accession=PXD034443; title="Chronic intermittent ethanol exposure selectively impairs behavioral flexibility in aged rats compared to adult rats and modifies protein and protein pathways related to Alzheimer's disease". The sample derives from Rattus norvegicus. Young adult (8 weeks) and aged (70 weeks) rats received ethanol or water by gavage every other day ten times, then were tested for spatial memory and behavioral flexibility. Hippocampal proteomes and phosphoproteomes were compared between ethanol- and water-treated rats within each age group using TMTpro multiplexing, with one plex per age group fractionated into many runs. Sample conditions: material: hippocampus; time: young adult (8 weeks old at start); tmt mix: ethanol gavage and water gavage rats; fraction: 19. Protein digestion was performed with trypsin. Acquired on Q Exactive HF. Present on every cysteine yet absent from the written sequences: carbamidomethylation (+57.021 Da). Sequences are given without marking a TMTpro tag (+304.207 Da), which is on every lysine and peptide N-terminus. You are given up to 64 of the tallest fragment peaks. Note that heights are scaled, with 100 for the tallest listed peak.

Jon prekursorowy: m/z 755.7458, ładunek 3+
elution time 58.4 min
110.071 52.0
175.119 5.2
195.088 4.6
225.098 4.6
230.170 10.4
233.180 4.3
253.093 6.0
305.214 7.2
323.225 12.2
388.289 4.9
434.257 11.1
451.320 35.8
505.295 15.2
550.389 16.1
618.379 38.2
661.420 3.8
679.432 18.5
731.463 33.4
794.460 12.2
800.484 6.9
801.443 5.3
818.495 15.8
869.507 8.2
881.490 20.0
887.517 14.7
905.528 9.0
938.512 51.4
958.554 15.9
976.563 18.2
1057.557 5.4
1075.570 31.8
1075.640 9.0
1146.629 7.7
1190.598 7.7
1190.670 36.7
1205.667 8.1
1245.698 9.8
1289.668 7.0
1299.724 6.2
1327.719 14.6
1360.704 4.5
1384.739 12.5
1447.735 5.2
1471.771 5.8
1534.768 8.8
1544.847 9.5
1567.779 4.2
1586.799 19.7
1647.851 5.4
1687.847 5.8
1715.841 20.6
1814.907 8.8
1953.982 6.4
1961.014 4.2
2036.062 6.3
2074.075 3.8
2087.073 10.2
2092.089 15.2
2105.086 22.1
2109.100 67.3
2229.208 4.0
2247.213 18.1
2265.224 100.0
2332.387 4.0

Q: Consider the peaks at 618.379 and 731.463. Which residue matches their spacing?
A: The separation is 113.084, consistent with leucine or isoleucine (L/I) at residue mass 113.084.

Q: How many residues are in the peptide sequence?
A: A total of 16 residues.

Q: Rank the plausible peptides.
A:
1) EALLSSAVDHGSDEVK	0.99

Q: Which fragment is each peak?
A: 110.071: H immonium; 195.088: internal-HG; 225.098: internal-DH-CO; 253.093: internal-DH; 305.214: tag ion; 434.257: b1; 451.320: y1; 505.295: b2; 550.389: y2; 618.379: b3; 661.420: y3-H2O; 679.432: y3; 731.463: b4; 794.460: y4; 800.484: b5-H2O; 818.495: b5; 881.490: y5; 887.517: b6-H2O; 905.528: b6; 938.512: y6; 958.554: b7-H2O; 976.563: b7; 1057.557: y7-H2O; 1075.570: y7; 1075.640: b8; 1190.598: y8; 1190.670: b9; 1289.668: y9; 1299.724: a10; 1327.719: b10; 1360.704: y10; 1384.739: b11; 1447.735: y11; 1471.771: b12; 1534.768: y12; 1586.799: b13; 1647.851: y13; 1687.847: a14; 1715.841: b14; 1814.907: b15; 2265.224: p